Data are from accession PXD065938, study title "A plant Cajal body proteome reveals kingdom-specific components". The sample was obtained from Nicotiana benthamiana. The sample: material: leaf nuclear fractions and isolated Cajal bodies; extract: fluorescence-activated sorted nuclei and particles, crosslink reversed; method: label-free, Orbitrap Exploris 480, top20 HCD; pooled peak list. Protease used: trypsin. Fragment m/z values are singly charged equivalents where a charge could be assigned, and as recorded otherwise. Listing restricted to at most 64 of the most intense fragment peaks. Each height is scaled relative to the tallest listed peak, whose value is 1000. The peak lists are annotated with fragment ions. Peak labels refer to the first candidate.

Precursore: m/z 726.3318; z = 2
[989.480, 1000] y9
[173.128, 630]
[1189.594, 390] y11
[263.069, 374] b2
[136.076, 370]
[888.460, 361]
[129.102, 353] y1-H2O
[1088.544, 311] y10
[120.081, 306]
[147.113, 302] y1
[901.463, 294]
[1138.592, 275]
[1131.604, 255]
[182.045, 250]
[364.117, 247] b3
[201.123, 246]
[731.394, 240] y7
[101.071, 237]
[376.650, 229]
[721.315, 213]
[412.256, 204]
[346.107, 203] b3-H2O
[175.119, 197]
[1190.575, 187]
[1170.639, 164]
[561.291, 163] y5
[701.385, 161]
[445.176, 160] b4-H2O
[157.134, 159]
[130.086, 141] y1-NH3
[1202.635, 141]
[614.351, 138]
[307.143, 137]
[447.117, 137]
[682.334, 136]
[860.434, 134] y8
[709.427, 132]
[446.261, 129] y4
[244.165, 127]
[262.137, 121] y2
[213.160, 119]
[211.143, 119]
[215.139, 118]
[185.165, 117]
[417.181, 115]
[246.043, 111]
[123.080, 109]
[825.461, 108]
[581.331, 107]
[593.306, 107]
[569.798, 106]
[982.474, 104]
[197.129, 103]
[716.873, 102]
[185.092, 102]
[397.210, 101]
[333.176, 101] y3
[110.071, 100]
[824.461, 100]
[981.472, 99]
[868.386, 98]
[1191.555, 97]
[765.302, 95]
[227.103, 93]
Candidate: DM[Oxidation]TVEEAVDLADK
Probability: 0.99
PTMs: oxidation on M2
Molecular formula: C59H98N14O26S
Calculated monoisotopic mass: 1450.6497 Da
Precursor error: -0.5 ppm
Explained intensity: 35%
Cleavages seen: 10 of 12
Precursor neutral mass: 1450.649 Da
Residues whose order the peaks leave open: D1-M2, A7-V8